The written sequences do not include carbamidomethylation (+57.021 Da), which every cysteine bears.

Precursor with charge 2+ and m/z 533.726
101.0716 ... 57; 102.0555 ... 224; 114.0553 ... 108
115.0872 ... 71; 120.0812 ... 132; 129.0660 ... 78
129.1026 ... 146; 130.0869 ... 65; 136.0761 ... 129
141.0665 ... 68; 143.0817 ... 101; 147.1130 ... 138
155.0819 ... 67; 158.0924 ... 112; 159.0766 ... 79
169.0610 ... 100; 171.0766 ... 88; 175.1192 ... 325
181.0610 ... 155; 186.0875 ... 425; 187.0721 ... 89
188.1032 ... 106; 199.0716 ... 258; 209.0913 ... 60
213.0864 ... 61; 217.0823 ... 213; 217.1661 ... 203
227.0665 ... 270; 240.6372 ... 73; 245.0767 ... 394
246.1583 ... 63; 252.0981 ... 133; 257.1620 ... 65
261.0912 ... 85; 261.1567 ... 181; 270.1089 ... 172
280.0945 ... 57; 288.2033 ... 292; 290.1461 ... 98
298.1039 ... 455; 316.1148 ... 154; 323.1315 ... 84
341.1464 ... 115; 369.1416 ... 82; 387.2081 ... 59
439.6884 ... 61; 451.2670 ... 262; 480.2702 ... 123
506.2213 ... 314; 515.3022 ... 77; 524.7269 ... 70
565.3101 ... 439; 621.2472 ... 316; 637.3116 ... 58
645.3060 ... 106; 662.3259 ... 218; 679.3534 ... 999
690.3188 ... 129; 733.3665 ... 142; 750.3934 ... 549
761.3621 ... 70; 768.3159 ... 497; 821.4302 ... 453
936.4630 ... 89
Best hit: [Acetyl]-AGQFDSEDR
Estimated confidence: 99%
Elemental formula: C43H63N13O19 | Explained intensity: 21% | Bonds covered: 7 of 8 | Organism: Gallus gallus | Stretches of unproven order: S6-E7
Assignments:
101.0716 ... 57 = imm(Q); 102.0555 ... 224 = imm(E); 114.0553 ... 108 = b1
115.0872 ... 71 = ?; 120.0812 ... 132 = imm(F); 129.0660 ... 78 = ?
129.1026 ... 146 = ?; 130.0869 ... 65 = ?; 136.0761 ... 129 = ?
141.0665 ... 68 = ?; 143.0817 ... 101 = a2; 147.1130 ... 138 = ?
155.0819 ... 67 = ?; 158.0924 ... 112 = y1-17; 159.0766 ... 79 = ?
169.0610 ... 100 = ?; 171.0766 ... 88 = b2; 175.1192 ... 325 = y1
181.0610 ... 155 = ?; 186.0875 ... 425 = ?; 187.0721 ... 89 = ?
188.1032 ... 106 = ?; 199.0716 ... 258 = ?; 209.0913 ... 60 = ?
213.0864 ... 61 = ?; 217.0823 ... 213 = ?; 217.1661 ... 203 = ?
227.0665 ... 270 = ?; 240.6372 ... 73 = ?; 245.0767 ... 394 = ?
246.1583 ... 63 = ?; 252.0981 ... 133 = ?; 257.1620 ... 65 = ?
261.0912 ... 85 = ?; 261.1567 ... 181 = ?; 270.1089 ... 172 = ?
280.0945 ... 57 = ?; 288.2033 ... 292 = ?; 290.1461 ... 98 = y2
298.1039 ... 455 = ?; 316.1148 ... 154 = ?; 323.1315 ... 84 = ?
341.1464 ... 115 = ?; 369.1416 ... 82 = ?; 387.2081 ... 59 = ?
439.6884 ... 61 = y7-18^2; 451.2670 ... 262 = ?; 480.2702 ... 123 = ?
506.2213 ... 314 = y4; 515.3022 ... 77 = ?; 524.7269 ... 70 = ?
565.3101 ... 439 = ?; 621.2472 ... 316 = y5; 637.3116 ... 58 = ?
645.3060 ... 106 = ?; 662.3259 ... 218 = ?; 679.3534 ... 999 = ?
690.3188 ... 129 = ?; 733.3665 ... 142 = ?; 750.3934 ... 549 = ?
761.3621 ... 70 = ?; 768.3159 ... 497 = y6; 821.4302 ... 453 = ?
936.4630 ... 89 = ?

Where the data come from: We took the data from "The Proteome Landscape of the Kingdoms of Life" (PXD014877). Conditions of this sample: organism: Gallus gallus; fraction: high-pH fraction 7. Digestion was done with trypsin. Setup: Q Exactive, HCD.